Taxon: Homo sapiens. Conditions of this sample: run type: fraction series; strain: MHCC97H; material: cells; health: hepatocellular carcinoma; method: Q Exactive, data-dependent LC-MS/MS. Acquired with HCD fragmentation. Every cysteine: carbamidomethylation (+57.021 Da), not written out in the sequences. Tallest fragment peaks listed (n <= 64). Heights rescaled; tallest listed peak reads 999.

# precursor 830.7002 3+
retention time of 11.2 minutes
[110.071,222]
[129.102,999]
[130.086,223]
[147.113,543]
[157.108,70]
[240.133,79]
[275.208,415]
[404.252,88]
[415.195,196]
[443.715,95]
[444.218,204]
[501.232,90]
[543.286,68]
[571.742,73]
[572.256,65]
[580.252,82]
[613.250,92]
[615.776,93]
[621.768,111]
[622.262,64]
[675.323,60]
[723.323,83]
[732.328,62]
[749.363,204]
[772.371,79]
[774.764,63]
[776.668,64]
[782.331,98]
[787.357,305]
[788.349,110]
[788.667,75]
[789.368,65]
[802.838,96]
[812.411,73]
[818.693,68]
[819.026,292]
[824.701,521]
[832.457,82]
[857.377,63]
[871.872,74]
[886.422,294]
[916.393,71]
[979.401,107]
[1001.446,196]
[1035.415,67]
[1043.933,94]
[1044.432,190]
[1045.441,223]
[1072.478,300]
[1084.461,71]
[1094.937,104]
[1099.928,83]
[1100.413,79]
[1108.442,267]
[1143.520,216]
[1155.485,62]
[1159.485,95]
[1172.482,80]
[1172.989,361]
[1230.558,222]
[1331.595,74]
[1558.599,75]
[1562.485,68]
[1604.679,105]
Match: REEKEDEENTSAADHSEEEKK, almost certain, 99%
Theoretical neutral mass: 2489.0790 Da
Explained intensity: 74%
Cleavages seen: 16 of 20
Protein match: Transcription factor E2-alpha (TCF3, P15923)
Residues: 499-519
Observed mass: 2489.079 Da
Peak labels:
- 147.113: y1 +K
- 275.208: y2 +K
- 404.252: y3 +E
- 749.363: y6 +SEE
- 886.422: y7 +H
- 443.715: y7++
- 1001.446: y8 +D
- 501.232: y8++
- 1072.478: y9 +A
- 1143.520: y10 +A
- 572.256: y10++
- 1230.558: y11 +S
- 615.776: y11++
- 1331.595: y12 +T
- 723.323: y13++ +N
- 415.195: b3 +REE
- 543.286: b4 +K
- 787.357: b6 +ED
- 916.393: b7 +E
- 1045.441: b8 +E
- 1159.485: b9 +N
- 580.252: b9++
- 1604.679: b14
- 802.838: b14++
- 979.401: b17++ +HSE
- 1043.933: b18++ +E
- 1108.442: b19++ +E
- 1172.482: b20++ +K
- 129.102: y1-H2O
- 130.086: y1-NH3
- 732.328: y6-NH3
- 571.742: b9-NH3++
- 621.768: b10-H2O++
- 622.262: b10-NH3++
- 1035.415: b18-NH3++
- 1099.928: b19-NH3++
- 824.701: precursor-H2O+++
- 110.071: H immonium
- 1044.432: b18++ isotope